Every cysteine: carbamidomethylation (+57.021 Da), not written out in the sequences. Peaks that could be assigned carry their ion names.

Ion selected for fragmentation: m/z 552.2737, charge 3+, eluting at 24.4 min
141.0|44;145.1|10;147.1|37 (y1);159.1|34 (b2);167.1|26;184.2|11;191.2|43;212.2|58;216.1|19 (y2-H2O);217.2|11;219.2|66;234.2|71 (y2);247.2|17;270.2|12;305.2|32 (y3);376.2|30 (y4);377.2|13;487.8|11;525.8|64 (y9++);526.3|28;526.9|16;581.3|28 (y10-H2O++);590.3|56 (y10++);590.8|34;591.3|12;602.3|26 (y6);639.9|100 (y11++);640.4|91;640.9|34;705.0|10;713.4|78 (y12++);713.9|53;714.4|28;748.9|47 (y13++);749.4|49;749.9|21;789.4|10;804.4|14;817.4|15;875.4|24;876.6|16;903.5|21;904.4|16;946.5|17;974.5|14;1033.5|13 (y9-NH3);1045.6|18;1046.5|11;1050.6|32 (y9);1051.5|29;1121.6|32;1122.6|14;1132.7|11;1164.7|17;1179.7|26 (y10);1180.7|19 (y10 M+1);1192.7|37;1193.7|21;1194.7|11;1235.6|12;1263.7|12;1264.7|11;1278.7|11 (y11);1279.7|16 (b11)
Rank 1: GTAFVEYREPEAASK
Match probability: 99%
Modified residues: none; Formula: C73H111N19O25; Calculated monoisotopic mass: 1653.7999 Da; Mass error: -0.3 ppm; Bonds covered: 10 of 14; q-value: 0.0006; Protein match: RRM domain-containing protein (CHLRE_02g104650v5, A0A2K3E2H4); Protein positions: 625-639; Taxon: Chlamydomonas reinhardtii; Residues the ladder does not order: G1-T2, Y7-E9, P10-E11

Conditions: This one is from Chlamydomonas reinhardtii. Experimental condition: material: cells; genotype: expressing Venus-3xFLAG-tagged chloroplast protein; treatment: anti-FLAG affinity purification; medium: TP medium, air bubbling, 150 umol photons m-2 s-1 light; extract: FLAG pull-down eluate, in-gel tryptic digest. Proteins were cut into peptides with trypsin. Instrument used: Orbitrap Fusion Lumos. The fragment scans are low resolution (about ±0.5 m/z).